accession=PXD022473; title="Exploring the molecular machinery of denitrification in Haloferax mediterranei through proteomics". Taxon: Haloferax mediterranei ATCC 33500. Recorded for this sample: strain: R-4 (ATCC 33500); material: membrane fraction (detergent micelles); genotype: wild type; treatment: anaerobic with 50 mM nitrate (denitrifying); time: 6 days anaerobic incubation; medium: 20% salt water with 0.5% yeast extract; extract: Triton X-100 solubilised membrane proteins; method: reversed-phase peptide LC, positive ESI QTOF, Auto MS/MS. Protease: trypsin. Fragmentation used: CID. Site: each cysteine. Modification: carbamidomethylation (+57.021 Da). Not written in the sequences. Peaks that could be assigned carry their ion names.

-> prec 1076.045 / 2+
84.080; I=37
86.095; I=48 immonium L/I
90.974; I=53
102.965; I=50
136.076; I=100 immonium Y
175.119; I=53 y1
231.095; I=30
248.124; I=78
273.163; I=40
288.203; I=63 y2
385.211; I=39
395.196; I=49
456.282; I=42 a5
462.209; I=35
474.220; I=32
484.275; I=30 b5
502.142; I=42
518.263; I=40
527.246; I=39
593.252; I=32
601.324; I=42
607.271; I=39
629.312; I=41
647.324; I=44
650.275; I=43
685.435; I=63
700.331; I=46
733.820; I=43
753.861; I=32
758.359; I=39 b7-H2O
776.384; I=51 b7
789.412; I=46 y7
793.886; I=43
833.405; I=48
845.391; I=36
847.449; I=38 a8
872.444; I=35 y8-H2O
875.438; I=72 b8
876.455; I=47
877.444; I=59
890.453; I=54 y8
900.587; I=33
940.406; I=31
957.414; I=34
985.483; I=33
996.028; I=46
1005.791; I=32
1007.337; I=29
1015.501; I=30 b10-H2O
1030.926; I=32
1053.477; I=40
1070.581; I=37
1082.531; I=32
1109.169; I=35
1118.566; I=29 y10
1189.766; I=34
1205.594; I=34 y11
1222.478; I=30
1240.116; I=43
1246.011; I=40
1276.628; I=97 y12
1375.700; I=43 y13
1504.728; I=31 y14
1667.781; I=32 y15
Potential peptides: {"IGEALYEVASEVTDDASIIR": "99%"}
PTMs: none
Matched intensity: 35%
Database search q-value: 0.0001
Protein match: Aminopeptidase (ampS, I3R1R8)
Precursor neutral mass: 2150.075 Da
Stretches of unproven order: I1-L5, E11-V12, D14-I18